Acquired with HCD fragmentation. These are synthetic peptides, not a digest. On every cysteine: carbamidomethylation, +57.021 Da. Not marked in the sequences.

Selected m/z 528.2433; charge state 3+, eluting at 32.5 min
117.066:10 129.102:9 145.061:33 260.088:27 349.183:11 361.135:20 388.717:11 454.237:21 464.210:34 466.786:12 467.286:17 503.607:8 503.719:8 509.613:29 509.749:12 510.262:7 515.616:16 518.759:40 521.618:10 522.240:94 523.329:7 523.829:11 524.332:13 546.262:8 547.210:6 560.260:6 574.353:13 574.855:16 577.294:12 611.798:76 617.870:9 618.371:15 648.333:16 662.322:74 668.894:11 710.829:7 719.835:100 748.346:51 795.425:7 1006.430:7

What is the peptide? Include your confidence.
SGDTWEMKALDSSR, probability 0.99

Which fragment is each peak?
{"719.835": "y12++", "522.240": "p-H2O+++", "611.798": "y10++", "662.322": "y11++", "748.346": "y13++", "518.759": "y9++", "464.210": "y4", "145.061": "b2", "260.088": "b3", "454.237": "y8++", "361.135": "b4", "648.333": "y6", "509.749": "y9-H2O++", "577.294": "y5", "388.717": "y7++", "349.183": "y3", "117.066": "a2", "503.719": "b9++", "710.829": "y12-H2O++", "1006.430": "b9", "560.260": "b10++", "547.210": "b5"}